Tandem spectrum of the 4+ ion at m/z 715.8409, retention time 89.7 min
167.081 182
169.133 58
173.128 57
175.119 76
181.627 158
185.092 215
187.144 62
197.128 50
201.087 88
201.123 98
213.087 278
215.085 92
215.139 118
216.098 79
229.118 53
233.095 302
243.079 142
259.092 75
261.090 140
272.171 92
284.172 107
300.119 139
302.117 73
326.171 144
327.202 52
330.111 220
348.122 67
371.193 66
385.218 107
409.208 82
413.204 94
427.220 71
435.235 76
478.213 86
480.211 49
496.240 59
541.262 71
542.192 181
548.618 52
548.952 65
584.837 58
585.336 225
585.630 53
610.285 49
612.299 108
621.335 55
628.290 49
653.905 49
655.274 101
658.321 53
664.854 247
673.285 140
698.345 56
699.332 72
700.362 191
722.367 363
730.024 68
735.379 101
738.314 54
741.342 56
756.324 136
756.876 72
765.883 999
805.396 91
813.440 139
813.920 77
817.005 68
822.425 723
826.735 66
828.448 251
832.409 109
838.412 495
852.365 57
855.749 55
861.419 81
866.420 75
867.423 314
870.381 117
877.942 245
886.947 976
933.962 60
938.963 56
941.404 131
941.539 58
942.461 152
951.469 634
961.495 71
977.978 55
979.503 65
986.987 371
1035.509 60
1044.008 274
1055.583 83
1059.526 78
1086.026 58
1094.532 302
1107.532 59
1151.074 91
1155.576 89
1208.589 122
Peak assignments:
y2 +HK: 284.172
y3 +T: 385.218
y5 +SL: 585.336
y6 +D: 700.362
y7 +L: 813.440
y8 +K: 941.539
y9 +N: 1055.583
y10 2+ +L: 584.837
y11 2+ +C(+57.02): 664.854
y12 2+ +D: 722.367
y13 2+ +S: 765.883
y14 2+ +L: 822.425
y14 3+: 548.618
y15 2+ +E: 886.947
y16 2+ +E: 951.469
y17 2+ +A: 986.987
y17 3+: 658.321
y18 2+ +N: 1044.008
y19 2+ +T: 1094.532
y19 3+: 730.024
y20 2+ +L: 1151.074
y21 2+ +D: 1208.589
y22 3+ +P: 838.412
y23 3+ +S: 867.423
b2 +EM: 261.090
b3 +S: 348.122
b6 +PDL: 673.285
y13-H2O 2+: 756.876
y15-H2O 2+: 877.942
y16-H2O 2+: 942.461
y17-H2O 2+: 977.978
y19-NH3 2+: 1086.026
b2-H2O: 243.079
b3-H2O: 330.111
b5-H2O: 542.192
b6-H2O: 655.274
b7-H2O: 756.324
b9-H2O: 941.404
a2: 233.095
internal SP-H2O: 167.081
internal LS-CO: 173.128
internal SP: 185.092
internal LT-CO: 187.144
internal LT-H2O: 197.128
internal AE: 201.087
internal LS: 201.123
internal PD: 213.087
internal LT: 215.139
internal TN: 216.098
internal DL: 229.118
internal EE: 259.092
internal SPD: 300.119
internal PDL: 326.171
internal SPDL: 413.204
internal PDLT: 427.220
internal PDLTN: 541.262
internal PDLTNA: 612.299
y14 3+ isotope: 548.952
Peptide call: EMSPDLTNAEELSDC(+57.02)LNKLDSLTHK (near certain)
Monoisotopic mass: 2859.3266 Da; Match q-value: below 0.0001; Measured neutral mass: 2859.334 Da; Stretches of unproven order: E1-M2, S21-L22, H24-K25
Likely co-fragmented peptide: SSPVC(+57.02)GSGMTSLLMNSVYPR, 3+, precursor 715.01. Ions: y1 175.119, y2 272.171, b4 371.193, y3 435.235, y5 621.335, y6 735.379, y7 866.420, y8 979.503

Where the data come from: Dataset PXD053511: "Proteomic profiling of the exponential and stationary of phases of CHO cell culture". This one is from Cricetulus griseus. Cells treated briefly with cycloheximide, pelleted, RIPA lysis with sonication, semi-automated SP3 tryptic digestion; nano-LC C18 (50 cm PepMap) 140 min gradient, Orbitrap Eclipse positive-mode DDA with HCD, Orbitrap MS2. Recorded for this sample: strain: CHO-K1GS (non-antibody producing); material: cell pellet; medium: CD FortiCHO with 4 mM L-glutamine; treatment: cycloheximide before harvest; dose: 100 µg/ml for 5 min; time: 96 h (exponential phase). The digest was prepared with trypsin. Instrument: Orbitrap Eclipse, HCD.